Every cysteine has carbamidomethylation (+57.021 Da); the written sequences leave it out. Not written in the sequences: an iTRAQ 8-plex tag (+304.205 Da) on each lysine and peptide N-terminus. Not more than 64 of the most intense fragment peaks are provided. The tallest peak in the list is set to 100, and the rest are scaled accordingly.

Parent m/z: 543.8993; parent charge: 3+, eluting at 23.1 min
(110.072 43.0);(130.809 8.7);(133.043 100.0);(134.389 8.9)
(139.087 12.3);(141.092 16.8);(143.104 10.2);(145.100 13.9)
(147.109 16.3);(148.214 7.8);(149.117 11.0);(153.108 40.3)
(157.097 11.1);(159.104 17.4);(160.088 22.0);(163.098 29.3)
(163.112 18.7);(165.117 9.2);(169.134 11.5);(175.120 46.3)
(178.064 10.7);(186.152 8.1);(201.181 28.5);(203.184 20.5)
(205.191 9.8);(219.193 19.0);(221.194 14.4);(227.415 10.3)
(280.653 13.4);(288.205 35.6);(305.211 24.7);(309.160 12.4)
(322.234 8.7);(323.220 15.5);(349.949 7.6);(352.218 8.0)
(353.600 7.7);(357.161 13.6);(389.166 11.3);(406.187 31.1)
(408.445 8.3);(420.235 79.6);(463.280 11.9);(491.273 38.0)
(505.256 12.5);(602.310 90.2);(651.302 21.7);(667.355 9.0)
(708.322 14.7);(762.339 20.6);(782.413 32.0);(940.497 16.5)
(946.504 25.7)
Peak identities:
- y1 +R, 175.120
- y3 +CA, 406.187
- y4 +V, 505.256
- y5 +P, 602.310
- y6 +C, 762.339
- b1 +D, 420.235
- b2 +A, 491.273
- b3 +C, 651.302
- b4 +G, 708.322
- y3-NH3, 389.166
- a2, 463.280
- internal CPV, 357.161
- immonium C(cam), 133.043
- whole tag, 305.211
Call: DACGCCPVCAR
Probability: 99%
PTMs: only the fixed ones
Elemental formula: C55[13C]7H104N21[15N]O21S4
Theoretical neutral mass: 1628.6834 Da
Error: -4.5 ppm
Share of listed intensity explained: 45%
Backbone bonds with an ion: 9 of 10
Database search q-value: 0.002
Protein: Insulin-like growth factor-binding protein 7 (IGFBP7, A0A452FR43)
Protein positions: 55-65
Organism: Capra hircus

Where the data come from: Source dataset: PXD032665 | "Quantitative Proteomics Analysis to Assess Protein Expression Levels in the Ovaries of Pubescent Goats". Taxonomy: Capra hircus. The digesting enzyme was trypsin. Spectra were acquired on Q Exactive HF.